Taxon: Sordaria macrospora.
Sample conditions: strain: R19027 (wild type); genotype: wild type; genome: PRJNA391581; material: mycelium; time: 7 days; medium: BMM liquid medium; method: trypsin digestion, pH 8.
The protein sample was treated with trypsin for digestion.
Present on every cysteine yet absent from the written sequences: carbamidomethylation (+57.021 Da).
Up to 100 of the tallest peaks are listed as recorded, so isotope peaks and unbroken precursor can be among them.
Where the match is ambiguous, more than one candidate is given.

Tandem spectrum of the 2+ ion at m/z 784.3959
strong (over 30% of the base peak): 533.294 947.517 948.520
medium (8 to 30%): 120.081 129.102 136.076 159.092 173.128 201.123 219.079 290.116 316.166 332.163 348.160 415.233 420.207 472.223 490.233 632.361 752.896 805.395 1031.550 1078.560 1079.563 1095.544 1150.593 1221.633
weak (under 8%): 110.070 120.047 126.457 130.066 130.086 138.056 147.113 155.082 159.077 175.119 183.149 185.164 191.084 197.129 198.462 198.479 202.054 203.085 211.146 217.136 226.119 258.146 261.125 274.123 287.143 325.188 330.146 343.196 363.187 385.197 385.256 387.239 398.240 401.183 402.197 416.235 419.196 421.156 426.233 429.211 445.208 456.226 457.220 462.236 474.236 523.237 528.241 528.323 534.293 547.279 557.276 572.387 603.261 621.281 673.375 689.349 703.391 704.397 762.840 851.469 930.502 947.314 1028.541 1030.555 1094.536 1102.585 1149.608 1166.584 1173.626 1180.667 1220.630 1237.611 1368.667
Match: SLM[Oxidation]AAMPFAVIGSEK
Match confidence: almost certain
Calculated monoisotopic mass: 1566.7786 Da
Precursor error: -0.9 ppm
Explained intensity: 69%
Bonds covered: 11 of 14
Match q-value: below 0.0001
Source protein: Septin-type G domain-containing protein (SMACR_02641, A0A8S9A615)
Location: 223-237
Species: Sordaria macrospora
Observed mass: 1566.777 Da
Assigned peaks: 947.52 = y9, 948.52 = y9 isotope, 533.29 = y5, 420.21 = y4, 173.13 = a2, 201.12 = b2, 1079.56 = y10 isotope, 290.12 = int M[Oxidation]AA, 219.08 = int M[Oxidation]A, 1078.56 = y10, 490.23 = b5, 415.23 = int PFAV, 120.08 = Imm-F, 348.16 = b3, 332.16 = int LM[Oxidation]A, 316.17 = int PFA, 129.10 = y1-H2O, 632.36 = y6, 472.22 = b5-H2O, 703.39 = y7, 274.12 = int AAM, 419.20 = b4, 426.23 = b5-CH4SO, 401.18 = b4-H2O, 203.09 = int AM, 534.29 = y5 isotope, 557.28 = b6-CH4SO, 1220.63 = y12, 147.11 = y1, 191.08 = int M[Oxidation]A-CO, 462.24 = a5, 603.26 = b6-H2O, 363.19 = y3, 402.20 = y4-H2O, 421.16 = int M[Oxidation]AAM, 343.20 = y7-H2O²⁺, 130.09 = y1-NH3, 416.24 = int PFAV isotope, 330.15 = b3-H2O, 258.15 = y2-H2O, 261.13 = int LM[Oxidation], 704.40 = y7 isotope